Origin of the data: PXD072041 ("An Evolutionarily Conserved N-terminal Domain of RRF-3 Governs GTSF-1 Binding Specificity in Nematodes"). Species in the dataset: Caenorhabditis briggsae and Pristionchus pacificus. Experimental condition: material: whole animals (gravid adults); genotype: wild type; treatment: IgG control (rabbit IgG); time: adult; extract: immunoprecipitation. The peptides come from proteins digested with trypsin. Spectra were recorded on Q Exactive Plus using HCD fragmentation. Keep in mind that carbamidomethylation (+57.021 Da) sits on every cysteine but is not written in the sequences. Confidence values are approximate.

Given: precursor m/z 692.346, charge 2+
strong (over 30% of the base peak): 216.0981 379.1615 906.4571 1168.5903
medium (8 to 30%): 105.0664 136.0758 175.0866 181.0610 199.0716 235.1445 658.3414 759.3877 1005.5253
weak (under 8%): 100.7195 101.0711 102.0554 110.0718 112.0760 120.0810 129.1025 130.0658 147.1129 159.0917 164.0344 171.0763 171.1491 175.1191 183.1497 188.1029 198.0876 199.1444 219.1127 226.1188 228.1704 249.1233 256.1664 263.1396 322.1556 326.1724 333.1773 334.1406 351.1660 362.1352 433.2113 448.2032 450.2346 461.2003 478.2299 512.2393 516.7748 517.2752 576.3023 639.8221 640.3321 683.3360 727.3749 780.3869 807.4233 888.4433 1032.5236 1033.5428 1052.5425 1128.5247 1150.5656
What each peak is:
mz,ion
147.1129,y1
333.1773,y3
448.2032,y4
658.3414,y6
759.3877,y7
906.4571,y8
1005.5253,y9
1168.5903,y10
216.0981,b2
379.1615,b3
478.2299,b4
129.1025,y1-H2O
640.3321,y6-H2O
888.4433,y8-H2O
639.8221,y11-H2O^2
198.0876,b2-H2O
199.0716,b2-NH3
362.1352,b3-NH3
461.2003,b4-NH3
188.1029,a2
351.1660,a3
450.2346,a4
683.3360,parent-H2O^2
235.1445,internal YV-CO
249.1233,internal FT
263.1396,internal YV
326.1724,internal PLD
512.2393,internal PLDGE
101.0711,imm(Q)
102.0554,imm(E)
120.0810,imm(F)
136.0758,imm(Y)
Peptide: SQYVFTPLDGEK - very high, 99%
Molecular formula: C63H94N14O21 | Monoisotopic mass: 1382.6718 Da | Matched intensity: 76% | Bond coverage: 8 of 11 | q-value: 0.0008 | Order not shown by the fragments: S1-Q2, P7-L8, G10-E11